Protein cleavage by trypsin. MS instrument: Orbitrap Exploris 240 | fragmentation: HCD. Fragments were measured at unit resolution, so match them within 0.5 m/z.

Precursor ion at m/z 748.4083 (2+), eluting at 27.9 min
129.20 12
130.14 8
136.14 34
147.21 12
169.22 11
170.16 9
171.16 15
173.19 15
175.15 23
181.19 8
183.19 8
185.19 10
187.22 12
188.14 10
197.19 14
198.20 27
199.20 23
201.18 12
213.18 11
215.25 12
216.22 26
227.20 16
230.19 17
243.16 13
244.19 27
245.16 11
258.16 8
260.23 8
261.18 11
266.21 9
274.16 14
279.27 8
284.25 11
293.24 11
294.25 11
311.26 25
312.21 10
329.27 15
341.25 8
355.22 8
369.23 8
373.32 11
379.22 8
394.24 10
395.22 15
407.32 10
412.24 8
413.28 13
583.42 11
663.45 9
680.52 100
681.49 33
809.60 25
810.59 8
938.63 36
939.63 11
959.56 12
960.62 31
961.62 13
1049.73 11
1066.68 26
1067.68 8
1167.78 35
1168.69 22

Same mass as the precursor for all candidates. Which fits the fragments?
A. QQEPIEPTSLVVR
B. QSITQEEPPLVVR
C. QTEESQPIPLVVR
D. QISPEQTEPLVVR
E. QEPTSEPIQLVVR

The answer is B. In terms of matched b and y ions, the counts are 3 for A, 11 for B, 5 for C, 7 for D and 5 for E.

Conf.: confident
Peak assignments: y1 (175.15); y2 (274.16); y3 (373.32); y5 (583.42); y6 (680.52); y7 (809.60); y8 (938.63); y9 (1066.68); y10 (1167.78); b2 (216.22); b3 (329.27); y6-NH3 (663.45); b2-H2O (198.20); b3-H2O (311.26); b4-H2O (412.24); b4-NH3 (413.28); y6 13C (681.49); y7 13C (810.59); y8 13C (939.63); y9 13C (1067.68); y10 13C (1168.69)